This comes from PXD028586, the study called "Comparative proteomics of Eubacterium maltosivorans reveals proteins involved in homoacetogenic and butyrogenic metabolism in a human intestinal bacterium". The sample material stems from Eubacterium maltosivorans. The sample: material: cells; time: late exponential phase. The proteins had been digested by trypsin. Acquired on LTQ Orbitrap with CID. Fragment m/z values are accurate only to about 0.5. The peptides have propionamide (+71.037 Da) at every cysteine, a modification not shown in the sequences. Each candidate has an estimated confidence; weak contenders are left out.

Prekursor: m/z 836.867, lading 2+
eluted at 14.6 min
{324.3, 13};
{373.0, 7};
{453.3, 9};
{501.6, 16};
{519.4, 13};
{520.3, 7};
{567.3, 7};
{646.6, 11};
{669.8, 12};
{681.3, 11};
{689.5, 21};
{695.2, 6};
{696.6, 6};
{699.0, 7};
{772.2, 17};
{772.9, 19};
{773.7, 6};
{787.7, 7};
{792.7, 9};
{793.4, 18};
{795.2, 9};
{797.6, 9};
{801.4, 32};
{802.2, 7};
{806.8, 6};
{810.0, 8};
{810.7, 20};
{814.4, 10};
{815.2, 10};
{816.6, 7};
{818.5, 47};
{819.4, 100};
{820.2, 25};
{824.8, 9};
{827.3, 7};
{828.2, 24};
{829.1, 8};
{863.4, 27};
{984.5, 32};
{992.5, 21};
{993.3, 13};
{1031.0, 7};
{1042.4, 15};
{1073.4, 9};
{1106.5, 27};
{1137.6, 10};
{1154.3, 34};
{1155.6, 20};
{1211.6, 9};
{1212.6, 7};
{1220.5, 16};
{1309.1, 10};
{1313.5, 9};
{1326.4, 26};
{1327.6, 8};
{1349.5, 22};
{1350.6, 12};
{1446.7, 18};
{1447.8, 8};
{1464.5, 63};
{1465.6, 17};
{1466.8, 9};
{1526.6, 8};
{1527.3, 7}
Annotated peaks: 1464.5 y13, 1154.3 b10, 984.5 b8, 801.4 y14++, 863.4 y8, 1106.5 y10, 1326.4 b12, 1349.5 y12, 689.5 y7, 992.5 y9, 1446.7 y13-H2O, 793.4 b7-NH3, 1465.6 y13 13C, 1220.5 y11, 519.4 y5, 993.3 y9 13C, 1350.6 y12 13C, 681.3 b6, 453.3 b4, 1211.6 b11, 1327.6 b12 13C, 1526.6 b14, 1447.8 y13-H2O 13C, 567.3 b5, 1212.6 b11 13C
Sequence: AHDENNECGIGDTVK (0.99)
Mods: only the fixed ones; Backbone bonds with an ion: 12 of 14; Protein: Small ribosomal subunit protein uS17 (rpsQ, A0A4P9C8B3); Residues: 48-62; Species: Eubacterium maltosivorans; Order not shown by the fragments: G9-I10, T13-V14